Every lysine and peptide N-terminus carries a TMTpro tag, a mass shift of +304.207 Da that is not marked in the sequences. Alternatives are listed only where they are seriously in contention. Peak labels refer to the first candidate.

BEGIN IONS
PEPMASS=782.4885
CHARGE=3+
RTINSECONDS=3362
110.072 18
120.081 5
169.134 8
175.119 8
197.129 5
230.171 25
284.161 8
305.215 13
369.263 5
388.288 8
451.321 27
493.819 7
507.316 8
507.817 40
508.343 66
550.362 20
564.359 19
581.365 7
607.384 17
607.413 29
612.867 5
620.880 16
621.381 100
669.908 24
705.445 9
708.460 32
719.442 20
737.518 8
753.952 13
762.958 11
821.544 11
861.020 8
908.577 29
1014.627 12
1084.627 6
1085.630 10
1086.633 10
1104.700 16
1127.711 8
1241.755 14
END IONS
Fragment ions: 451.321 is y1 +K, 508.343 is y2 +G, 607.413 is y3 +V, 708.460 is y4 +T, 821.544 is y5 +L, 908.577 is y6 +S, 1104.700 is y8 +PV, 737.518 is b1 +K, 369.263 is b1 2+, 1014.627 is b3 +YN, 507.817 is b3 2+, 1127.711 is b4 +I, 564.359 is b4 2+, 1241.755 is b5 +N, 621.381 is b5 2+, 669.908 is b6 2+ +P, 719.442 is b7 2+ +V, 762.958 is b8 2+ +S, 612.867 is b5-NH3 2+, 753.952 is b8-H2O 2+, 861.020 is b10-H2O 2+, 169.134 is int. PV-CO, 197.129 is int. PV, 284.161 is int. PVS, 305.215 is intact tag
Possible sequences:
#1 KYNINPVSLTVGK (confidence 99%)
Modifications: only the fixed ones | Calculated monoisotopic mass: 2344.4300 Da | Precursor mass error: +5.8 ppm | Intensity explained: 75% | Taxon: Mus musculus | Stretches of unproven order: Y2-N3

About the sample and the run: The sample under study is from Mus musculus. Sample details: run type: fraction series; material: liver; fraction: 22. Digestion protease: trypsin. Spectra were recorded on Orbitrap Exploris 480 using HCD fragmentation.